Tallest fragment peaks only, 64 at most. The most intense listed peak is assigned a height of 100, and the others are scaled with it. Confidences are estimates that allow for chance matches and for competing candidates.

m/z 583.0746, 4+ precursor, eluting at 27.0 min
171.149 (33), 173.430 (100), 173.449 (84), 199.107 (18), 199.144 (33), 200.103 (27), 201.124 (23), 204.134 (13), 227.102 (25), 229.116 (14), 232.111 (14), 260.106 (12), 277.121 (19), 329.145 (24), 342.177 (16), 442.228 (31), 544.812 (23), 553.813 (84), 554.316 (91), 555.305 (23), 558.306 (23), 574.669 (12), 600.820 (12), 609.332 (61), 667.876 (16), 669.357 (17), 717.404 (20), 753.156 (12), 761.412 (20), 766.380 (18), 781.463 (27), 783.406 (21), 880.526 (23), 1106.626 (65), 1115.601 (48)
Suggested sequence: AQELINNIVVEPEVGKTYKGK
Confidence in the match: 0.99
Molecular formula: C104H173N27O33 | Monoisotopic mass: 2328.2689 Da | Matched intensity: 68% | Bond coverage: 12 of 20 | Order not fixed by the main ion series: A1-Q2, V10-E11, P12-E13, G15-K19, G20-K21
Ion assignments: int VV-CO = 171.149 | int EP-CO = 199.107 | int VV = 199.144 | b2 = 200.103 | int VE-CO = 201.124 | y2 = 204.134 | int EP = 227.102 | int VE = 229.116 | b3 = 329.145 | int INN = 342.177 | b4 = 442.228 | y10-H2O^2 = 544.812 | y10^2 = 553.813 | y15^3 = 554.316 | b5 = 555.305 | y11-H2O^2 = 609.332 | y12^2 = 667.876 | b6 = 669.357 | y13^2 = 717.404 | b7-NH3 = 766.380 | y7 = 781.463 | b7 = 783.406 | y8 = 880.526 | y10 = 1106.626

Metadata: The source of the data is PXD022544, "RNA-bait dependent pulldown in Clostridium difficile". The sample comes from Clostridioides difficile 630. Sample details: strain: 630; material: cell lysate; extract: RNA-bait pull-down eluate (streptavidin beads). Digest: trypsin. Instrument and fragmentation method: Orbitrap Fusion, HCD.